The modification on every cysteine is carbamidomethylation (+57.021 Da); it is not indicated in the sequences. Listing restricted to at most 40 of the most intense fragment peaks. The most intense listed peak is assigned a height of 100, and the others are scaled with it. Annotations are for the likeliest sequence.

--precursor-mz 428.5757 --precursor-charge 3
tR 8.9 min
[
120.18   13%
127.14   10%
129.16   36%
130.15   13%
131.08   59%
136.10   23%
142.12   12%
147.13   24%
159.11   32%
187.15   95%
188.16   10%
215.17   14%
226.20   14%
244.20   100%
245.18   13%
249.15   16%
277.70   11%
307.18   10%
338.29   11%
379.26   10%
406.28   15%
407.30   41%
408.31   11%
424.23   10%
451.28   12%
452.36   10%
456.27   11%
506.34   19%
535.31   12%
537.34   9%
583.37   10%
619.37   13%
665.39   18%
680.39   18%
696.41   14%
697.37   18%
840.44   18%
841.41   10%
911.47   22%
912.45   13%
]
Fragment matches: 147.13: y1, 244.20: y2, 407.30: y3, 506.34: y4, 619.37: y5, 379.26: b3, 537.34: b5, 665.39: b6, 129.16: y1-H2O, 226.20: y2-H2O, 136.10: Imm-Y
Proposed peptide: IQHGTQIVYPK, almost certain, 99%
Calculated mass: 1282.7034 Da | Mass error: +1.5 ppm | Explained intensity: 37% | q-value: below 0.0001 | Protein's organism: Nitrosopumilus maritimus | Order taken from the database: I1-H3, G4-T5

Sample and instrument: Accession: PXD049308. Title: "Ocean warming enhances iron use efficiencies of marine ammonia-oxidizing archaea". Material from Nitrosopumilus maritimus SCM1 was analysed. Sample details: strain: SCM1; material: whole cells; medium: trace metal clean medium with 1 mM ammonia. Cleavage enzyme: trypsin. The experiment used Orbitrap Fusion as its mass spectrometer. Fragment masses are of low resolution, good to about 0.5 m/z.